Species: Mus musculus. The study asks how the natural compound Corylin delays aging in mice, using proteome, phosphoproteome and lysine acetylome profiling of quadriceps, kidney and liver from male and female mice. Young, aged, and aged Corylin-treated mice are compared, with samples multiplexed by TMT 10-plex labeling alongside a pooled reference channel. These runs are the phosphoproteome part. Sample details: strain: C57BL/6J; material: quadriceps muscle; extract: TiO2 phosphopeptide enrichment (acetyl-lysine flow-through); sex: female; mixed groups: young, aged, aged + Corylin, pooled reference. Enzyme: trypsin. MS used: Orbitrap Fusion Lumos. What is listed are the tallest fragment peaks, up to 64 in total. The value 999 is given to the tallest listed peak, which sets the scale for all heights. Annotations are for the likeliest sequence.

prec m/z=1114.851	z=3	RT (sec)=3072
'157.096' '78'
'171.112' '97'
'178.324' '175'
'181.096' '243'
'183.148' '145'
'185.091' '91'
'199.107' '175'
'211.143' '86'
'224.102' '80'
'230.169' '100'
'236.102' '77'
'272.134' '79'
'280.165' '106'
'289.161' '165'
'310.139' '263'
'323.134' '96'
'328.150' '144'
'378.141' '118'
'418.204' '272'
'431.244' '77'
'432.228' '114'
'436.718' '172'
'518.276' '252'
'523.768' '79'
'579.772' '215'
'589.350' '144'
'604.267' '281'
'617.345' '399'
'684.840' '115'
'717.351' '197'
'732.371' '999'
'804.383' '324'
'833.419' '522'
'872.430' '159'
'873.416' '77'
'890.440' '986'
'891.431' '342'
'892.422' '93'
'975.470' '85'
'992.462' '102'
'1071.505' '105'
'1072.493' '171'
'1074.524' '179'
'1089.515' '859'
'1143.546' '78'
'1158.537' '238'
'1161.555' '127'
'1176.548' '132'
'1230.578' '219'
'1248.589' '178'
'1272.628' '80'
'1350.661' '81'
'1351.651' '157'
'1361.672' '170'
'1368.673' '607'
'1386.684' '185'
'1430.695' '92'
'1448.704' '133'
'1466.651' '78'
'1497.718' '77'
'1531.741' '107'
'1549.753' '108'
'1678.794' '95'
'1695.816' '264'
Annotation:
y2+ +RN: 289.161
y3+ +E: 418.204
y5+ +GE: 604.267
y6+ +L: 717.351
y7+ +S: 804.383
y9+ +TS: 992.462
y10+ +P: 1089.515
y13+ +PLS(+79.97): 1466.651
b2+ +(+229.16)-SN: 431.244
b3+ +S: 518.276
b4+ +V: 617.345
b5+ +D: 732.371
b6+ +T: 833.419
b7+ +G: 890.440
b9+ +PS: 1074.524
b10+ +S: 1161.555
b11+ +S: 1248.589
b12+ +L: 1361.672
b13+ +S: 1448.704
b14+ +T: 1549.753
y2-NH3+: 272.134
y10-H2O+: 1071.505
y10-NH3+: 1072.493
y11-H3PO4+: 1158.537
y11-H3PO4++: 579.772
y13-H3PO4+: 1368.673
y13-H3PO4++: 684.840
y14-H3PO4+: 1497.718
y16-H3PO4+: 1695.816
b7-H2O+: 872.430
b7-NH3+: 873.416
b10-H2O+: 1143.546
b11-H2O+: 1230.578
b13-H2O+: 1430.695
b14-H2O+: 1531.741
a4+: 589.350
PS-CO internal: 157.096
LG internal: 171.112
TP-H2O internal: 181.096
PL-CO internal: 183.148
PS internal: 185.091
TP internal: 199.107
PL internal: 211.143
PTE-H2O internal: 310.139
PTE internal: 328.150
PLS(+79.97) internal: 378.141
cleaved tag: 230.169
Best hit: (+229.16)-SNSVDTGPSSSLSTPTEPLS(+79.97)PTSSLGEERN
Estimated confidence: 99%
Formula: C131[13C]4H222N36[15N]O59P
Share of listed intensity explained: 83%
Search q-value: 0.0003
Protein match: Glycogen [starch] synthase, muscle (Gys1, Q9Z1E4)
Order not shown by the fragments: S1-N2, P8-S9, P15-E17, P18-S20, T22-S23, G26-E27, R29-N30